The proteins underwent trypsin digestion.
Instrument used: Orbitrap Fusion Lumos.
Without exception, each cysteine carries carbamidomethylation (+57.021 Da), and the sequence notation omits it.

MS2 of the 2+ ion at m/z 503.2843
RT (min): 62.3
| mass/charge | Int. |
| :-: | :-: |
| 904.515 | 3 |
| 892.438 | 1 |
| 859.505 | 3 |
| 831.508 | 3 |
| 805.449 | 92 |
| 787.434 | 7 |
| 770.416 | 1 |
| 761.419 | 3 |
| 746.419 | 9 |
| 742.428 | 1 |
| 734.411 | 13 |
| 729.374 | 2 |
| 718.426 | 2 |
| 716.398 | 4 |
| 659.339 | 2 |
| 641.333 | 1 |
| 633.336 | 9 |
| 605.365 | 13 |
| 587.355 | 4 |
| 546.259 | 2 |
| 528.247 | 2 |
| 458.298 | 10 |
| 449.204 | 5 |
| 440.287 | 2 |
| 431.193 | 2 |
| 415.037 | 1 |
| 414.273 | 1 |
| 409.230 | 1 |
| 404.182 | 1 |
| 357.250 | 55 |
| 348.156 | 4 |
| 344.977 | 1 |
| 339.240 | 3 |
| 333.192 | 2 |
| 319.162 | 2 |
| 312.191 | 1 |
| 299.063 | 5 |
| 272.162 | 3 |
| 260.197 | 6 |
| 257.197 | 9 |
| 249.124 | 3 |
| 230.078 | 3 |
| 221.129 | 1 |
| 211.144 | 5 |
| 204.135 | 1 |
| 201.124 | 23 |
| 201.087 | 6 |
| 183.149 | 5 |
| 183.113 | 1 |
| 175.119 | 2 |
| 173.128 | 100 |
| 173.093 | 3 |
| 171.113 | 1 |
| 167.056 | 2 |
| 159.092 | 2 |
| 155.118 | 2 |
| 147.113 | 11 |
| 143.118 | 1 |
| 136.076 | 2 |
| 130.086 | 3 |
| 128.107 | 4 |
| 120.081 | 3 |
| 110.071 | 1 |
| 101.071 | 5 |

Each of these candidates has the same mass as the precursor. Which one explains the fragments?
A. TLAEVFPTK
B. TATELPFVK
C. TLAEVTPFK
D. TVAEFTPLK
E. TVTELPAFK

Candidate D.

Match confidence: 0.99
Peak assignments: 120.081: immonium F; 130.086: y1-NH3; 143.118: internal-VA-CO; 147.113: y1; 171.113: internal-VA; 173.093: internal-AE-CO; 173.128: a2; 183.113: b2-H2O; 183.149: internal-PL-CO; 201.087: internal-AE; 201.124: b2; 211.144: internal-PL; 221.129: internal-FT-CO; 249.124: internal-FT; 260.197: y2; 272.162: b3; 312.191: internal-TPL; 339.240: y3-H2O; 348.156: internal-AEF; 357.250: y3; 440.287: y4-H2O; 449.204: internal-AEFT; 458.298: y4; 587.355: y5-H2O; 605.365: y5; 716.398: y6-H2O; 734.411: y6; 787.434: y7-H2O; 805.449: y7; 904.515: y8